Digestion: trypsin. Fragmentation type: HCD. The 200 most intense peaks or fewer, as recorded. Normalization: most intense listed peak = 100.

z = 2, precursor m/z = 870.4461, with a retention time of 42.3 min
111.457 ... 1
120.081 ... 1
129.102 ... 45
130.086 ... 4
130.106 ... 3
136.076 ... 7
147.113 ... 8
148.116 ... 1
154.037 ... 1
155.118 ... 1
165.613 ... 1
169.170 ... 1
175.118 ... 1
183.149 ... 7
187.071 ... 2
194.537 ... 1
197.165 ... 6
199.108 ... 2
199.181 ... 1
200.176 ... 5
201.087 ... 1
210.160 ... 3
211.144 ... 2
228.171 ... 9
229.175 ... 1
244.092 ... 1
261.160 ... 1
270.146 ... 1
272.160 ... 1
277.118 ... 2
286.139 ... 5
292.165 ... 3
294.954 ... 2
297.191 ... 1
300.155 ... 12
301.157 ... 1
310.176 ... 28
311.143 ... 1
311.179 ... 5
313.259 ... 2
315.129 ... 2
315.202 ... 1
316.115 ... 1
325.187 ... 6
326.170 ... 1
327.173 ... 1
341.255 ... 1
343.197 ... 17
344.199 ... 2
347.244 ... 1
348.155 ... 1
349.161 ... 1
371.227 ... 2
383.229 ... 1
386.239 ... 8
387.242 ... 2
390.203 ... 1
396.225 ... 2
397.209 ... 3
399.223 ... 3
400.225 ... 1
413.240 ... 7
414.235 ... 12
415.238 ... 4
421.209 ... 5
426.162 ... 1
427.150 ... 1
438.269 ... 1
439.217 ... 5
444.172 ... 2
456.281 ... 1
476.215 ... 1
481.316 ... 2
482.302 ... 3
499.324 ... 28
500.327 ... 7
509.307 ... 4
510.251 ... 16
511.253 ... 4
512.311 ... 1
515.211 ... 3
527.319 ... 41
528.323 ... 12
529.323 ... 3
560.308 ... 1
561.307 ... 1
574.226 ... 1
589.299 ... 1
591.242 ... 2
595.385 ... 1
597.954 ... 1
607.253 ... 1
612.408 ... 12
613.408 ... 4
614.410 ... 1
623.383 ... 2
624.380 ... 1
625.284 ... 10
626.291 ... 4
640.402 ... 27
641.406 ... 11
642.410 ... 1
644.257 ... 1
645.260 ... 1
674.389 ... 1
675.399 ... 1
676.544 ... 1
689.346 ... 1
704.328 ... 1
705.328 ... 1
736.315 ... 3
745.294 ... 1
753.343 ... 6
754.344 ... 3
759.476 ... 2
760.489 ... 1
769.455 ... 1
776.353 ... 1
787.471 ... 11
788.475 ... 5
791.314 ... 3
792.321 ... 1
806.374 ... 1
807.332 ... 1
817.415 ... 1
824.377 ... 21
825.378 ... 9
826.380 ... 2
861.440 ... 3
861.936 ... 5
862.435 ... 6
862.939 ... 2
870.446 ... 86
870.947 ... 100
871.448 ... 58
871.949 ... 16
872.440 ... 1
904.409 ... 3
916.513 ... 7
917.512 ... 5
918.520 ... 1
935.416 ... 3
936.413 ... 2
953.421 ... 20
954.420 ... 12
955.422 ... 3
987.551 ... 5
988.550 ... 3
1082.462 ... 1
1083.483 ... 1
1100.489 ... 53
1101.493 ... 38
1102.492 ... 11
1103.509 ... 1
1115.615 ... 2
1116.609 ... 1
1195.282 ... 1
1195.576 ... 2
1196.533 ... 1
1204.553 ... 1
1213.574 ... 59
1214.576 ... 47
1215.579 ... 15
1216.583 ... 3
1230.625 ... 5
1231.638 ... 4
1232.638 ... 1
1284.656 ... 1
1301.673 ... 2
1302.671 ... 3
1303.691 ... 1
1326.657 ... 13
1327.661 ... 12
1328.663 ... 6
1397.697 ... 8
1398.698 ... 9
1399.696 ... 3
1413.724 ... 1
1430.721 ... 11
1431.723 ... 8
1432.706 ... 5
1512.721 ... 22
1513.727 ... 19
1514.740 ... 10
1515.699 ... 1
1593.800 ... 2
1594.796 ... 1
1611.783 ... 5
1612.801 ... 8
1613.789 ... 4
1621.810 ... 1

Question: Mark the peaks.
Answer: 147.113: y1 +K; 310.176: y2 +Y; 439.217: y3 +E; 510.251: y4 +A; 625.284: y5 +D; 753.343: y6 +Q; 824.377: y7 +A; 953.421: y8 +E; 1100.489: y9 +F; 1213.574: y10 +I; 1326.657: y11 +I; 1397.697: y12 +A; 1512.721: y13 +D; 1611.783: y14 +V; 228.171: b2 +KV; 343.197: b3 +D; 414.235: b4 +A; 527.319: b5 +I; 640.402: b6 +I; 787.471: b7 +F; 916.513: b8 +E; 987.551: b9 +A; 1115.615: b10 +Q; 1230.625: b11 +D; 1301.673: b12 +A; 1430.721: b13 +E; 129.102: y1-H2O; 130.086: y1-NH3; 292.165: y2-H2O; 421.209: y3-H2O; 736.315: y6-NH3; 806.374: y7-H2O; 935.416: y8-H2O; 210.160: b2-H2O; 211.144: b2-NH3; 325.187: b3-H2O; 326.170: b3-NH3; 396.225: b4-H2O; 397.209: b4-NH3; 509.307: b5-H2O; 769.455: b7-H2O; 1284.656: b12-NH3; 200.176: a2; 315.202: a3; 386.239: a4; 499.324: a5; 612.408: a6; 759.476: a7; 861.440: parent-H2O++; 861.936: parent-NH3++; 870.446: parent++; 187.071: DA internal; 201.087: EA internal; 244.092: QD internal; 261.160: IF internal; 277.118: FE internal; 286.139: VDA internal; 300.155: DAI internal; 315.129: AQD internal; 316.115: DAE internal; 348.155: FEA internal; 390.203: IFE internal; 399.223: VDAI internal; 413.240: DAII internal; 444.172: EAQD internal; 476.215: FEAQ internal; 120.081: imm(F); 136.076: imm(Y); 130.106: y1-H2O isotope; 148.116: y1 isotope; 229.175: b2 isotope; 301.157: DAI internal isotope; 311.179: y2 isotope; 344.199: b3 isotope; 387.242: a4 isotope; 400.225: VDAI internal isotope; 415.238: b4 isotope; 500.327: a5 isotope; 511.253: y4 isotope; 528.323: b5 isotope; 529.323: b5 2nd isotope; 613.408: a6 isotope; 614.410: a6 2nd isotope; 626.291: y5 isotope; 641.406: b6 isotope; 642.410: b6 2nd isotope; 754.344: y6 isotope; 788.475: b7 isotope; 825.378: y7 isotope; 826.380: y7 2nd isotope; 862.435: parent-NH3++ isotope; 862.939: parent-NH3++ 2nd isotope; 870.947: parent++ isotope; 871.448: parent++ 2nd isotope; 871.949: parent++ 3rd isotope; 917.512: b8 isotope; 918.520: b8 2nd isotope; 936.413: y8-H2O isotope; 954.420: y8 isotope; 955.422: y8 2nd isotope; 988.550: b9 isotope; 1101.493: y9 isotope; 1102.492: y9 2nd isotope; 1116.609: b10 isotope; 1214.576: y10 isotope; 1215.579: y10 2nd isotope; 1216.583: y10 3rd isotope; 1231.638: b11 isotope; 1232.638: b11 2nd isotope; 1302.671: b12 isotope; 1327.661: y11 isotope; 1328.663: y11 2nd isotope; 1398.698: y12 isotope; 1399.696: y12 2nd isotope; 1431.723: b13 isotope; 1513.727: y13 isotope; 1514.740: y13 2nd isotope

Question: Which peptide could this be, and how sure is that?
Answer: KVDAIIFEAQDAEYK [near certain, 99%]

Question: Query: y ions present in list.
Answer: y1, y2, y3, y4, y5, y6, y7, y8, y9, y10, y11, y12, y13 and y14.

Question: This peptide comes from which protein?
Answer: Dynein axonemal heavy chain 6 (DNAH6, Q9C0G6), residues 705 to 719.